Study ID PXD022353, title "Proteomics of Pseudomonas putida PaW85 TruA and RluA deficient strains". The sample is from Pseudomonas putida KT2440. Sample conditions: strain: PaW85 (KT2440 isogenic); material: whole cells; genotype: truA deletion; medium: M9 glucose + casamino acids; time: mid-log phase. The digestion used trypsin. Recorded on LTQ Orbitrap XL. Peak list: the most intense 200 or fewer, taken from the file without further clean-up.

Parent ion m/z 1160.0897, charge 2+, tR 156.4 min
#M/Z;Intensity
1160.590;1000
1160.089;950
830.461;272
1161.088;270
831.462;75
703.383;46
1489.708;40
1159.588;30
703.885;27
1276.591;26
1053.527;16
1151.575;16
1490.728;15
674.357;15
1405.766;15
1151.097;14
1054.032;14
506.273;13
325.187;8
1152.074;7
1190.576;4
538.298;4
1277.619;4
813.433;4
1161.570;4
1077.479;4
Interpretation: VNPQVSSSDYLLADPARPFSR
Match probability: 90%
Precursor error: -0.3 ppm; Bonds covered: 7 of 20; Protein: Carboxynorspermidine/carboxyspermidine decarboxylase (nspC, Q88IS0); Protein positions: 120-140; Protein's organism: Pseudomonas putida; Observed mass: 2318.165 Da; Order not shown by the fragments: V1-N2, P3-V5, S6-D9, L12-D14, P15-R17, P18-R21
Fragment ions: 506.273 [y4], 830.461 [y7], 1405.766 [y12], 703.383 [y12++], 1053.527 [y19++], 538.298 [b5], 1077.479 [b10], 1190.576 [b11], 1489.708 [b14], 813.433 [y7-NH3], 1151.097 [precursor-H2O++], 1151.575 [precursor-NH3++], 1160.089 [precursor++], 325.187 [PQV internal], 703.885 [y12++ M+1], 831.462 [y7 M+1], 1054.032 [y19++ M+1], 1152.074 [precursor-NH3++ M+1], 1160.590 [precursor++ M+1], 1161.088 [precursor++ M+2]